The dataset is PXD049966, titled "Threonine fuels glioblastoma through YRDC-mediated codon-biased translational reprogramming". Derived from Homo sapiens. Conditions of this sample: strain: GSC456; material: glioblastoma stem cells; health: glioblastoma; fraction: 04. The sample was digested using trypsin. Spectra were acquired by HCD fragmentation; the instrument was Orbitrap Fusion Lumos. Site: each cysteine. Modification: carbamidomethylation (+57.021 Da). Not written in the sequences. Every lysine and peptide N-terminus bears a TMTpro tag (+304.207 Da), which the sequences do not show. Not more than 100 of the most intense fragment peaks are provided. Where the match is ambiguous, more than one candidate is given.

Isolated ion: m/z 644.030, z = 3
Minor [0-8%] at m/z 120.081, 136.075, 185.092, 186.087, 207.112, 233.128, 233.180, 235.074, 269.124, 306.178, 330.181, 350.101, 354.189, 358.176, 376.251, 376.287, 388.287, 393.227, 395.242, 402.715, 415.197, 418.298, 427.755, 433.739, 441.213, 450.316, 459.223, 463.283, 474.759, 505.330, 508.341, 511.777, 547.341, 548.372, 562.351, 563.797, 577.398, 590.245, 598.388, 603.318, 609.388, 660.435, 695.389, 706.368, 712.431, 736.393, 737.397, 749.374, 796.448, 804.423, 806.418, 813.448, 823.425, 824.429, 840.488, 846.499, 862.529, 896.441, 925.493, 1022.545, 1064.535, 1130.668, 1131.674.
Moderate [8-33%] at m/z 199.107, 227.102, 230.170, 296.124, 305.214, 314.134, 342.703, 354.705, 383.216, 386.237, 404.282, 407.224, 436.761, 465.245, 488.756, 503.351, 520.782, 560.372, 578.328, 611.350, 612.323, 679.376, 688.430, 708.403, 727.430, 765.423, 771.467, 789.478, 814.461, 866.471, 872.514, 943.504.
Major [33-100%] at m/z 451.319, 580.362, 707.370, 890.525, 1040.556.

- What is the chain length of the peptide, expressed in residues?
  The peptide is 12 residues long.

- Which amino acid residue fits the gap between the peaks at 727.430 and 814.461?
  The residue mass of serine (S) is 87.032, which matches the gap of 87.031.

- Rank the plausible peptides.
  VVGQTTPESFEK
P(correct): 99%

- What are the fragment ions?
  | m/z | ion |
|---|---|
| 120.081 | imm. F |
| 296.124 | PES-H2O internal |
| 305.214 | whole tag |
| 314.134 | PES internal |
| 376.287 | a1 |
| 404.282 | b1 |
| 451.319 | y1 |
| 503.351 | b2 |
| 511.777 | y6-H2O++ |
| 520.782 | y6++ |
| 560.372 | b3 |
| 562.351 | y2-H2O |
| 580.362 | y2 |
| 590.245 | PESFE internal |
| 660.435 | a4 |
| 688.430 | b4 |
| 727.430 | y3 |
| 771.467 | b5-H2O |
| 789.478 | b5 |
| 796.448 | y4-H2O |
| 814.461 | y4 |
| 862.529 | a6 |
| 872.514 | b6-H2O |
| 890.525 | b6 |
| 925.493 | y5-H2O |
| 943.504 | y5 |
| 1022.545 | y6-H2O |
| 1040.556 | y6 |

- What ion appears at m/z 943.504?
  That's y5 at m/z 943.504, in other words the last 5 residues (ESFEK), charge 1+.

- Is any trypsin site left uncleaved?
  No site was missed.

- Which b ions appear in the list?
  b1, b2, b3, b4, b5 and b6.